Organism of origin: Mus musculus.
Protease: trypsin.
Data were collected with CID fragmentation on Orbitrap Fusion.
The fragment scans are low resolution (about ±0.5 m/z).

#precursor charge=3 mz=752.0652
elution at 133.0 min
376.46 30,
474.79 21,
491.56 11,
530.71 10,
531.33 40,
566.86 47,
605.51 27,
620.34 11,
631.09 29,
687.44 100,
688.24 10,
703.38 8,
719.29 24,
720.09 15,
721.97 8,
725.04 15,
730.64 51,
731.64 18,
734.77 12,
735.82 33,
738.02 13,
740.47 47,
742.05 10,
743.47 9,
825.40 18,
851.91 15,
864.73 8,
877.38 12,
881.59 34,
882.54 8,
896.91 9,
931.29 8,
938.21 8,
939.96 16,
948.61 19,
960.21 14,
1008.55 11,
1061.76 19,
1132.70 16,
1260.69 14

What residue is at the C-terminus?
Lysine (K)

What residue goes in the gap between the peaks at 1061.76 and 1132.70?
Gap: 70.94 | Match: alanine (A) | Residue mass: 71.04

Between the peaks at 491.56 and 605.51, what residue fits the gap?
The gap is 113.95, which matches asparagine (N), residue mass 114.04.

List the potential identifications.
[TMT6plex]-GM[Oxidation]SIDQALAQLEFNDK[TMT6plex]
Chance of being right: 99%

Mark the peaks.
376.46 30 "y1",
474.79 21 "unknown",
491.56 11 "y2",
530.71 10 "unknown",
531.33 40 "b8 2+",
566.86 47 "b9 2+",
605.51 27 "y3",
620.34 11 "unknown",
631.09 29 "b10 2+",
687.44 100 "b11 2+",
688.24 10 "unknown",
703.38 8 "unknown",
719.29 24 "unknown",
720.09 15 "unknown",
721.97 8 "unknown",
725.04 15 "unknown",
730.64 51 "unknown",
731.64 18 "unknown",
734.77 12 "unknown",
735.82 33 "unknown",
738.02 13 "unknown",
740.47 47 "unknown",
742.05 10 "unknown",
743.47 9 "unknown",
825.40 18 "b13 2+",
851.91 15 "unknown",
864.73 8 "unknown",
877.38 12 "b6",
881.59 34 "y5",
882.54 8 "unknown",
896.91 9 "unknown",
931.29 8 "b15-H2O 2+",
938.21 8 "unknown",
939.96 16 "b15 2+",
948.61 19 "b7",
960.21 14 "unknown",
1008.55 11 "unknown",
1061.76 19 "b8",
1132.70 16 "b9",
1260.69 14 "b10"

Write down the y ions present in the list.
y1, y2, y3 and y5.